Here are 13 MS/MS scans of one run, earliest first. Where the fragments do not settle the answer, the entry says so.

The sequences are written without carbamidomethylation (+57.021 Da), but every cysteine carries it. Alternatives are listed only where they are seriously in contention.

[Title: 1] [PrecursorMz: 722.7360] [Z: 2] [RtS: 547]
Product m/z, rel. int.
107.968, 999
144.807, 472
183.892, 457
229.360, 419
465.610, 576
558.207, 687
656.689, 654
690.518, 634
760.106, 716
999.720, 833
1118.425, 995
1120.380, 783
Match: unassigned

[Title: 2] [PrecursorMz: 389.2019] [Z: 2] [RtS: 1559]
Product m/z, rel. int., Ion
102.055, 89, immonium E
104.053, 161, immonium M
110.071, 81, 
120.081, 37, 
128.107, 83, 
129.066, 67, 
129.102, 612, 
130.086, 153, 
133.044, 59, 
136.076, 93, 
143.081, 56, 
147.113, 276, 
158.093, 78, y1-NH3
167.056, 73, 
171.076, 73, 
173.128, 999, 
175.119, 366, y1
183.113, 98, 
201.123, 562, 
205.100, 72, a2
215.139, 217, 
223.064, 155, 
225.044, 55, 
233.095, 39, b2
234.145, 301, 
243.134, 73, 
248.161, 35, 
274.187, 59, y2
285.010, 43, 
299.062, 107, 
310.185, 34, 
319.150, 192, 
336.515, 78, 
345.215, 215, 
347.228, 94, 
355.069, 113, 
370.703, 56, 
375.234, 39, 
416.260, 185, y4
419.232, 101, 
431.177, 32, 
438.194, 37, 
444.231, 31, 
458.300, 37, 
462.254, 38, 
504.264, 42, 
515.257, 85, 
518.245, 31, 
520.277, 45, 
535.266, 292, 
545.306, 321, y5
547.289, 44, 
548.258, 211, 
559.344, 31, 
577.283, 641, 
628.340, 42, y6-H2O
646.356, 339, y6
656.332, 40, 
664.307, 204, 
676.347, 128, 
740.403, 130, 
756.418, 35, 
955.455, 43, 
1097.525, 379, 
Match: MTEAAVR (fairly confident)
Modified residues: none
Calculated mass: 776.3851 Da

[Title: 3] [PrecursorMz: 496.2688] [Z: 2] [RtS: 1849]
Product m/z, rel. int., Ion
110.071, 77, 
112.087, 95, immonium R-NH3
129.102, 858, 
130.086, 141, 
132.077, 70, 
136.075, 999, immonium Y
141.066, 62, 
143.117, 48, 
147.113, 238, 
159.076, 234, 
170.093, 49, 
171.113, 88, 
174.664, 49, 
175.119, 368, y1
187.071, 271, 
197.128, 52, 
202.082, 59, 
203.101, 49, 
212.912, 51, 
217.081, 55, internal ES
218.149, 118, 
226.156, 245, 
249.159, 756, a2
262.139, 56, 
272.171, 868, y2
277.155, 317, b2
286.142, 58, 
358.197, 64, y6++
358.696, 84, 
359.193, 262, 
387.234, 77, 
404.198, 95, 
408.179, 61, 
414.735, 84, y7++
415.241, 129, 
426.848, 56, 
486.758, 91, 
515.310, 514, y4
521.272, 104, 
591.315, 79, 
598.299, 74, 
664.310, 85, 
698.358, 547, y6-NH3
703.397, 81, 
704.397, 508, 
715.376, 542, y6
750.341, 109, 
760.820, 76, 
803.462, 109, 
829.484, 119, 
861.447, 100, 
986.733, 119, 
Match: YLAESRPR (leaning)

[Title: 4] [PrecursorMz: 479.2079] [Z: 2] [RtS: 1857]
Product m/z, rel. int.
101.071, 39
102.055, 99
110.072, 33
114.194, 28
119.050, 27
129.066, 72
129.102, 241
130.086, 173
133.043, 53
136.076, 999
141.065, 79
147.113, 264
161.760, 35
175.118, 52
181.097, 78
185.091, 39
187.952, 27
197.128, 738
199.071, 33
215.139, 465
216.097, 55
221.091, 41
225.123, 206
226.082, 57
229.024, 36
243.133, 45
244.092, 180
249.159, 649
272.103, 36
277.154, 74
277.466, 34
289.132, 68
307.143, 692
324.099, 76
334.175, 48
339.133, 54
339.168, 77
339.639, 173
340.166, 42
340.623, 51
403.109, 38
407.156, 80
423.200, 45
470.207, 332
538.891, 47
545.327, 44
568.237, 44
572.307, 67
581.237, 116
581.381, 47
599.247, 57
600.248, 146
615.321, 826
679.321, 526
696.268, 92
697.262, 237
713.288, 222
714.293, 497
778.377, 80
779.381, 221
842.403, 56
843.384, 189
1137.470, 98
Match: no reliable match

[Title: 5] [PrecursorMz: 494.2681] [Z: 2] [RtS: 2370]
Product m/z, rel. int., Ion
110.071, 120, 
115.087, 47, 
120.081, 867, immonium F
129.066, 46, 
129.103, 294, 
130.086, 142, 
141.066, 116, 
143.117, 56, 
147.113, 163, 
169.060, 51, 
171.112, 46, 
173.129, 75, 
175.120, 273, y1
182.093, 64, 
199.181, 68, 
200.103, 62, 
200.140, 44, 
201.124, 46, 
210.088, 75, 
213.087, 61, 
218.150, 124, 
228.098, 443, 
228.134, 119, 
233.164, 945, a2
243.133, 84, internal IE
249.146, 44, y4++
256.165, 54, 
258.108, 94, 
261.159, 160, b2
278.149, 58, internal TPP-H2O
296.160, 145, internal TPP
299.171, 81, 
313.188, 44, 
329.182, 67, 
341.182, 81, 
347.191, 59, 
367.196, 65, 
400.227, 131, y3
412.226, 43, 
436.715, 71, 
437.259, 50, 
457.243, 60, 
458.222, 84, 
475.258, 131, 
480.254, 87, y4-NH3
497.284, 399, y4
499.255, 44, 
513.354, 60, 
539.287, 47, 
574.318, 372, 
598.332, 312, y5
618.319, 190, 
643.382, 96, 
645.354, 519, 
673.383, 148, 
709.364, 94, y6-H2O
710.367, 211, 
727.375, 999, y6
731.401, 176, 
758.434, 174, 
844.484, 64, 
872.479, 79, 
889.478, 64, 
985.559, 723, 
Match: FIETPPQR (fairly confident)
Modified residues: none
Calculated mass: 986.5185 Da
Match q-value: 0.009

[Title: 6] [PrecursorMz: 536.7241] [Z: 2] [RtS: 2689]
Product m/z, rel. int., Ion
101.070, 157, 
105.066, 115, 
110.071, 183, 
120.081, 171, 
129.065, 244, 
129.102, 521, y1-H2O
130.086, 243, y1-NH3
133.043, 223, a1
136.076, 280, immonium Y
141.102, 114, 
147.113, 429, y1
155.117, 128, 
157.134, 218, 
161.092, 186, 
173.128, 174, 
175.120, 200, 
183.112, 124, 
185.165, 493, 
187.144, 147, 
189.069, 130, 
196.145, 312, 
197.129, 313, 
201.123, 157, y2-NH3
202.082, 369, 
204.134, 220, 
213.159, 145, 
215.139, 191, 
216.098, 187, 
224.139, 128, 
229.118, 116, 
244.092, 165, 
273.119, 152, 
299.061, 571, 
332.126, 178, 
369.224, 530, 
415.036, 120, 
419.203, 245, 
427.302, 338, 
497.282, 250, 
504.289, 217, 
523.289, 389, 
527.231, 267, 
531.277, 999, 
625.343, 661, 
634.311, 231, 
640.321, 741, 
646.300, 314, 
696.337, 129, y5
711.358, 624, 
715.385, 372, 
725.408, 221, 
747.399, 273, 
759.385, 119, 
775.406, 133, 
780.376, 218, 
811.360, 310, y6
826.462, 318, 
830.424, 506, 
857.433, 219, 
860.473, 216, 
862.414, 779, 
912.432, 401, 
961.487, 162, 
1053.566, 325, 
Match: CTDYEWAK (leaning)

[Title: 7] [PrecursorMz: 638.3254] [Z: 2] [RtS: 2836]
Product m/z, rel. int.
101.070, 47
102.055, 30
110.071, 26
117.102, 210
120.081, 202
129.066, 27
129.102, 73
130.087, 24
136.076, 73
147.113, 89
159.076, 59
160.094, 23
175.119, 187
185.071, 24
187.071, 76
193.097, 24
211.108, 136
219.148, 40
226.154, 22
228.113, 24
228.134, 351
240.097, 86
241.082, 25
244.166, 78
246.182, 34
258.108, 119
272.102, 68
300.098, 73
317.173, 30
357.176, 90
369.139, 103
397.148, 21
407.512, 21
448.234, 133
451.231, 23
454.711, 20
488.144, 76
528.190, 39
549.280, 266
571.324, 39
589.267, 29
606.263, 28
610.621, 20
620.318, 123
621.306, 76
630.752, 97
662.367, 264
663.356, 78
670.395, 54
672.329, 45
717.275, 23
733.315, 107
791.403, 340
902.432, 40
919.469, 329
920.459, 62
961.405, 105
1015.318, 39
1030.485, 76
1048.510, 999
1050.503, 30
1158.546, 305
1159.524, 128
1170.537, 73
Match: no peptide assigned

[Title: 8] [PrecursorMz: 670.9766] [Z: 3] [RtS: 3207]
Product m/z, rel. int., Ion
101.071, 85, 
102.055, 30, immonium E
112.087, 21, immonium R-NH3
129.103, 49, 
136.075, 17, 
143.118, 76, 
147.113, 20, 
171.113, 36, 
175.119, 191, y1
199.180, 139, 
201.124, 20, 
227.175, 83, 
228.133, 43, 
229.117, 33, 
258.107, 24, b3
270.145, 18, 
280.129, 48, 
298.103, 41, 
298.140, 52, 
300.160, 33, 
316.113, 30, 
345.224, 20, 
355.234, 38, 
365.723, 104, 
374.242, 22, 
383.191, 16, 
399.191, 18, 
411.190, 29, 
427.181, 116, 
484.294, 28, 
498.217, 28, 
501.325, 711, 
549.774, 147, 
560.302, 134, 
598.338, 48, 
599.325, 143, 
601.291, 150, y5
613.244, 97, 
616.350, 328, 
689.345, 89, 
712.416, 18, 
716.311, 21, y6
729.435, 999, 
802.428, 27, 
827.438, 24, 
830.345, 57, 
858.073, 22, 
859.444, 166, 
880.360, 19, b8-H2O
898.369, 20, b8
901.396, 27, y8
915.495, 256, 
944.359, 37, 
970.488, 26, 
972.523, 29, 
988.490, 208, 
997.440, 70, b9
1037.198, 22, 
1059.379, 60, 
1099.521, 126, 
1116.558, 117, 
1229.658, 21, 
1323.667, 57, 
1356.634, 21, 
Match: ADAEHCTLVLANDPDVDR (fairly confident)
Modified residues: only the fixed ones
Calculated mass: 2009.9113 Da
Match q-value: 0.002
Apparently also in the isolation window: ILQEGLEGENLK/2 at m/z 671.87, with y1 147.113, b2 227.175, b3 355.234, y5 560.302, y6 689.345, y7 802.428, y8 859.444, y9 988.490

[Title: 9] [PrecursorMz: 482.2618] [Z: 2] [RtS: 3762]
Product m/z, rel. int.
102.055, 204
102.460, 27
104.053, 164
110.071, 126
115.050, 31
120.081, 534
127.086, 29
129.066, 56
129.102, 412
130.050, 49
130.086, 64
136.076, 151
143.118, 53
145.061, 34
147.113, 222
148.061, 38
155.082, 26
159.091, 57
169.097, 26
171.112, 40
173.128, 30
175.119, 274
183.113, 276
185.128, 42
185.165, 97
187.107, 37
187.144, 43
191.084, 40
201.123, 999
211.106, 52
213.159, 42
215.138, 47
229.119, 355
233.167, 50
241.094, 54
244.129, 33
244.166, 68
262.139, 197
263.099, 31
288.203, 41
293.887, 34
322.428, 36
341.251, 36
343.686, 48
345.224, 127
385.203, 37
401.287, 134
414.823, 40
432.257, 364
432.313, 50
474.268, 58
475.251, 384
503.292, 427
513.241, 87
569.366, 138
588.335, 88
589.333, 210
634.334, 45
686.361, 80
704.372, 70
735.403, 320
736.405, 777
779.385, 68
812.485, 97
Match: no reliable match

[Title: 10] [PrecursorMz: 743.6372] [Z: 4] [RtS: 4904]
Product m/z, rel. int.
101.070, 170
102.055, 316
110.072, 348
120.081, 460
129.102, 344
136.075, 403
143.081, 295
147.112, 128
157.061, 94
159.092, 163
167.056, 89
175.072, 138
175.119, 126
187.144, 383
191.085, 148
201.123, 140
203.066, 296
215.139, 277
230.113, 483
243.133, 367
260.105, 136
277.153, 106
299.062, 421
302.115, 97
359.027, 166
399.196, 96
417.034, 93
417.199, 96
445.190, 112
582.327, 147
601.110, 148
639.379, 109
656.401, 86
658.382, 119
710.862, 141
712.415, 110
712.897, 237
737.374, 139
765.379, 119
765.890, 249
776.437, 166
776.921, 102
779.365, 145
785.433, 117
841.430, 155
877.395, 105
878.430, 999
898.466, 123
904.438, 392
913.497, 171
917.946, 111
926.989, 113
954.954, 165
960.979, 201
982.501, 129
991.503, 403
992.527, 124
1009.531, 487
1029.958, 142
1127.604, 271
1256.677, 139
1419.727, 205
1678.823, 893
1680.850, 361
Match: no peptide assigned

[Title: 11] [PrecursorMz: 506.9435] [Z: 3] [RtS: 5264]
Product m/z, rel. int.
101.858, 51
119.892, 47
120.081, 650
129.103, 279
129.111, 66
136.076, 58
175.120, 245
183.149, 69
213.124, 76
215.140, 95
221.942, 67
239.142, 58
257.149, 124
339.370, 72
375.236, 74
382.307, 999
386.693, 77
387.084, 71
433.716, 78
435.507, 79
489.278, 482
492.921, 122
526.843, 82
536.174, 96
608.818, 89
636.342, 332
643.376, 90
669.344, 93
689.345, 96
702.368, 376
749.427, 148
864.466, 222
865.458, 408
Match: unknown

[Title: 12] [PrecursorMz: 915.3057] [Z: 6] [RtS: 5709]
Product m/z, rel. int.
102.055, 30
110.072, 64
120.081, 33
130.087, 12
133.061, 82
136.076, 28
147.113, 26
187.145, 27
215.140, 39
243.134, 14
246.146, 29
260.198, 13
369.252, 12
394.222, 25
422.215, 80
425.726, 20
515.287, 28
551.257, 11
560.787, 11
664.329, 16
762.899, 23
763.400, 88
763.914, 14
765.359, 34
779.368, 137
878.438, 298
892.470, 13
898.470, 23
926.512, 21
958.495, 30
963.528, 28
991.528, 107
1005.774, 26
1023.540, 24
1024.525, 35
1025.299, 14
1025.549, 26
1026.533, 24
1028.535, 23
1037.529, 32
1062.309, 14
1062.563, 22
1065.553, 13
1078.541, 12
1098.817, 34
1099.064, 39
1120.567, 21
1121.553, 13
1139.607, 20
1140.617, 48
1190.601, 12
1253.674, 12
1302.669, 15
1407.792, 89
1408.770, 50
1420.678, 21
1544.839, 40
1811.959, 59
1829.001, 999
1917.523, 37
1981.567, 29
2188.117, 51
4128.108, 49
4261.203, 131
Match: not identified

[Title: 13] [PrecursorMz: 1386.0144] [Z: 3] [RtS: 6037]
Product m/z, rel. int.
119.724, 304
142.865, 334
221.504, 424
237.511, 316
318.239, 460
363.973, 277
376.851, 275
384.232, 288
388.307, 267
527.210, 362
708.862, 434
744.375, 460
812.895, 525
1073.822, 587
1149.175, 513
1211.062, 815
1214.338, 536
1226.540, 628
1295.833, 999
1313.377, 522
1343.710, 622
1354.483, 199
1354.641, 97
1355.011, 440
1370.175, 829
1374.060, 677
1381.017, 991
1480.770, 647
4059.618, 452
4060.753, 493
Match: not identified

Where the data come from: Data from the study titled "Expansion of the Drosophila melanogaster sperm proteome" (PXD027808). The sample derives from Drosophila melanogaster. Sample details: strain: w1118; material: sperm from seminal vesicles; time: 7 days old; medium: cornmeal medium. Peptides were produced with trypsin as the protease. MS used: Q Exactive.